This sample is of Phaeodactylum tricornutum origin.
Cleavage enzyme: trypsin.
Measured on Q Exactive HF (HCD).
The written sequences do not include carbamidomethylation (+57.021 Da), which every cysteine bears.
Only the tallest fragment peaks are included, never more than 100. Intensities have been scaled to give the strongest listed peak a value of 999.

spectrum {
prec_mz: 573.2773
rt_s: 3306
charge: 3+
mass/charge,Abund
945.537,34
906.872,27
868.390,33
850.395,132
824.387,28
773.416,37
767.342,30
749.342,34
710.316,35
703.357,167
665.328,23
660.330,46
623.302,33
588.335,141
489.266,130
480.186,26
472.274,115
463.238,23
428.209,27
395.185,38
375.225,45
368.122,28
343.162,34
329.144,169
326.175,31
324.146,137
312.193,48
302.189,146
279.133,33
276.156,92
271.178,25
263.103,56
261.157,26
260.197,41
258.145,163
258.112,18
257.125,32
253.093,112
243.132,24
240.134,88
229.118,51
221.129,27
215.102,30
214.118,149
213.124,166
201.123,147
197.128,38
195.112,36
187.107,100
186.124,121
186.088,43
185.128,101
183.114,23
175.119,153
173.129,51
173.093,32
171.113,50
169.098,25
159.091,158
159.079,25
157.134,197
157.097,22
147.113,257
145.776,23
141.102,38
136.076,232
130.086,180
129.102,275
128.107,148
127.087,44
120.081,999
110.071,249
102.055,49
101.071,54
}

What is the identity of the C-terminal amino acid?
Lysine (K).

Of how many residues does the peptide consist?
15 amino acid residues.

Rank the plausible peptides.
1. LAWHDSGTFDVNVEK (prob. 0.99)

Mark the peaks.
[(102.055, "imm(E)"), (110.071, "imm(H)"), (120.081, "imm(F)"), (129.102, "y1-H2O"), (130.086, "y1-NH3"), (147.113, "y1"), (157.134, "a2"), (159.091, "imm(W)"), (185.128, "b2"), (186.124, "int VN-CO"), (187.107, "int DV-CO"), (201.123, "int VE-CO"), (214.118, "int VN"), (215.102, "int DV"), (229.118, "int VE"), (253.093, "int HD"), (258.145, "y2-H2O"), (263.103, "int FD"), (276.156, "y2"), (324.146, "int WH"), (329.144, "int DVN"), (343.162, "int NVE"), (375.225, "y3"), (395.185, "int AWH"), (489.266, "y4"), (588.335, "y5"), (623.302, "b5"), (703.357, "y6"), (710.316, "b6"), (749.342, "b7-H2O"), (767.342, "b7"), (850.395, "b8-H2O"), (868.390, "b8")]

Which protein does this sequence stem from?
Plant heme peroxidase family profile domain-containing protein (PTTT1_LOCUS40768, A0A8J9TAI0), residues 64 to 78.

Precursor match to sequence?
Compared with the calculated m/z (573.2775), the error amounts to -0.4 ppm.

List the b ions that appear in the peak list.
b2, b5, b6, b7 and b8.

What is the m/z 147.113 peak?
Ion y1 is the peak at m/z 147.113: the last residue (K), charge 1+.